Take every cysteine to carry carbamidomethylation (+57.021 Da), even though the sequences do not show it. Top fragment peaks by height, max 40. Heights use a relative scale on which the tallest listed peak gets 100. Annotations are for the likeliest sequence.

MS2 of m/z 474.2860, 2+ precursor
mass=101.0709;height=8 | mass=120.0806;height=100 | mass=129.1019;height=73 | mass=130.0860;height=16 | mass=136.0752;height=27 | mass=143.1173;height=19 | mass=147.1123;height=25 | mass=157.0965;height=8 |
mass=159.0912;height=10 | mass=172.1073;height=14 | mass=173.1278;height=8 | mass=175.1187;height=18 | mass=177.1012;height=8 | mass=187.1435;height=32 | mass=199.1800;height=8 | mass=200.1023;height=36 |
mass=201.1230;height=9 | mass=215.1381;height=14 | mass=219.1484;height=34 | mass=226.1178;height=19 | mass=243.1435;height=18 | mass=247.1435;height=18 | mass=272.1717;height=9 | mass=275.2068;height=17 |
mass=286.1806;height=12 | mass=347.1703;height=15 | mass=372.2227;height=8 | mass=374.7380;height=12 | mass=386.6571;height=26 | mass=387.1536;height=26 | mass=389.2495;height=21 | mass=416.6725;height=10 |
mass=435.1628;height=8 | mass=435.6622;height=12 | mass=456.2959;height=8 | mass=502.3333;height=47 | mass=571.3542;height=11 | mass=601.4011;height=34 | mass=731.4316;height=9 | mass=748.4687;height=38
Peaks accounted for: 147.1123 (y1 +K), 275.2068 (y2 +K), 389.2495 (y3 +N), 502.3333 (y4 +L), 601.4011 (y5 +V), 748.4687 (y6 +F), 374.7380 (y6^2), 200.1023 (b2 +[Carbamyl]-GV), 347.1703 (b3 +F), 129.1019 (y1-H2O), 130.0860 (y1-NH3), 372.2227 (y3-NH3), 172.1073 (a2), 219.1484 (internal VF-CO), 243.1435 (internal NK), 247.1435 (internal VF), 120.0806 (imm. F)
Putative peptide: [Carbamyl]-GVFVLNKK
Reliability: 0.85
Other contenders: other 0.15
Theoretical neutral mass: 946.5600 Da; Explained intensity: 62%; Bonds covered: 6 of 7; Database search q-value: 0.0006; Neutral mass: 946.557 Da

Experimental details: The study's record names Mycobacterium tuberculosis and Homo sapiens. Experimental condition: material: blood plasma; extract: FASP tryptic digest. Proteins were digested with trypsin. Spectra from Q Exactive, fragmentation method HCD.